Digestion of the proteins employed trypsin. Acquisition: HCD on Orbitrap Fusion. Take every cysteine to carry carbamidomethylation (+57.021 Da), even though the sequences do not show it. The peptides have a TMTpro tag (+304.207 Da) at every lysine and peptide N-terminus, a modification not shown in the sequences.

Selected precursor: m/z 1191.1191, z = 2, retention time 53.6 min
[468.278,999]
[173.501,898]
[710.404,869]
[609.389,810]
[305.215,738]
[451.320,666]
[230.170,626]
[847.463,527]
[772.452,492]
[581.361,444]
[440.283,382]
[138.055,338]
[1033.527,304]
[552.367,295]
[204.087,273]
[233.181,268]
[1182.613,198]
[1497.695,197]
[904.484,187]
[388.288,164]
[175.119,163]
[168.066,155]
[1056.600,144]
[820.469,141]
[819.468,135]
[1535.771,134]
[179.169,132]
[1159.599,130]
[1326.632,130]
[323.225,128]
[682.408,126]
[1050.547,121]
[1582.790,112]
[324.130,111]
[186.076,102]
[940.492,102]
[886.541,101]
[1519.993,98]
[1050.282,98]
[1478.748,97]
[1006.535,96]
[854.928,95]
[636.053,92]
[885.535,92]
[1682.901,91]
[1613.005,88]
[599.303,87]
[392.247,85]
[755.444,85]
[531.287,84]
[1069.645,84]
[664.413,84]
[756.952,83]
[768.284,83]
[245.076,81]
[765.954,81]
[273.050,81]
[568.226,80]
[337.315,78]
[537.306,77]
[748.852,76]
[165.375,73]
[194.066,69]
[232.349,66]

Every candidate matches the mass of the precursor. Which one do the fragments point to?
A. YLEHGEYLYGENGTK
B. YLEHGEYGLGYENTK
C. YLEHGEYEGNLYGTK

Best fit: C

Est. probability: 99%
Fragment annotation:
468.278: b1+
710.404: b3+
609.389: y3+
305.215: cleaved tag
451.320: y1+
847.463: b4+
772.452: y4+
581.361: b2+
440.283: a1+
1033.527: b6+
552.367: y2+
1182.613: precursor-NH3++
904.484: b5+
1056.600: y7+
820.469: a4+ M+1
819.468: a4+
682.408: a3+
324.130: int. EHG
886.541: y5+ M+1
885.535: y5+
748.852: b10++